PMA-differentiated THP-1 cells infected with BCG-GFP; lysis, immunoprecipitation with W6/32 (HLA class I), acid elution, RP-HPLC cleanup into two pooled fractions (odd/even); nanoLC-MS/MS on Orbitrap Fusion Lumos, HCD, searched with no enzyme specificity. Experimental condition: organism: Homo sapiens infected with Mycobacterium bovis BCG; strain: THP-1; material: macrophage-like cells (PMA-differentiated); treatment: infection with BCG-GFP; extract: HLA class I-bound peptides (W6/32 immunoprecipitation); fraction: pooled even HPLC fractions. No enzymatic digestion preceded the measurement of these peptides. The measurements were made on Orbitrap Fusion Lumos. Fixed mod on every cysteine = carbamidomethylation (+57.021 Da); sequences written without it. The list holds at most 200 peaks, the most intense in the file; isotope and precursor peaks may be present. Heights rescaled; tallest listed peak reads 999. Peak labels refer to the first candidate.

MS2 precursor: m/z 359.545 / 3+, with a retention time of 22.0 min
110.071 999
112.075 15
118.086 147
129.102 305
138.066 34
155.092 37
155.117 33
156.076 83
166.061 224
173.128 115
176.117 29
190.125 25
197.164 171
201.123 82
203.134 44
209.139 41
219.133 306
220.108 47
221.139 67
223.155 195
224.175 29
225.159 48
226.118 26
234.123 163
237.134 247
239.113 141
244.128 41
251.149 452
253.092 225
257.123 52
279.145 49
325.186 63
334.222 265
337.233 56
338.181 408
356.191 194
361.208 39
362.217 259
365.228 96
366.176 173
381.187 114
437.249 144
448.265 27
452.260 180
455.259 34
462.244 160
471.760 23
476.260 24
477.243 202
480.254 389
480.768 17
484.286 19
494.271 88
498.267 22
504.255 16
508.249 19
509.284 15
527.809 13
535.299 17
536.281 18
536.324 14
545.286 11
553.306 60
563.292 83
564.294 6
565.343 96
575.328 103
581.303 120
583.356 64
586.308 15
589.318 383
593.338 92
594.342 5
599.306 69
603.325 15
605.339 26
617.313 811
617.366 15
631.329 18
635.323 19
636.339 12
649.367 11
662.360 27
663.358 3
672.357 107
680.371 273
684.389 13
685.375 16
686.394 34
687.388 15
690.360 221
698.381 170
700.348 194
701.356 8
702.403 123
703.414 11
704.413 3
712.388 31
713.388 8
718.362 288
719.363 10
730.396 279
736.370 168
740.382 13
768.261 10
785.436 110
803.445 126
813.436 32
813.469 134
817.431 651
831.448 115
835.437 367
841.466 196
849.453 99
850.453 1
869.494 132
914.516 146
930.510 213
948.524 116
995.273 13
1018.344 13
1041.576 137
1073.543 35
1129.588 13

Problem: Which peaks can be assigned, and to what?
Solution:
  118.09 y1
  219.13 y2
  356.19 y3
  455.26 y4
  583.36 y5
  698.38 y6
  835.44 y7
  948.52 y8
  190.13 b3(2+)
  494.27 b4
  201.12 y2-18
  338.18 y3-18
  437.25 y4-18
  565.34 y5-18
  680.37 y6-18
  817.43 y7-18
  930.51 y8-18
  224.18 b2-18
  225.16 b2-17
  362.22 b3-17
  476.26 b4-18
  477.24 b4-17
  605.34 b5-17
  841.47 b7-17
  471.76 b8-17(2+)
  365.23 internal-KVH
  366.18 internal-LHD
  381.19 internal-HDK
  480.25 internal-HDKV
  110.07 immonium H

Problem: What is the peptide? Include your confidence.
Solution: KLHDKVHTV
Probability: 0.99

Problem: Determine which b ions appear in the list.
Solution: b3 and b4.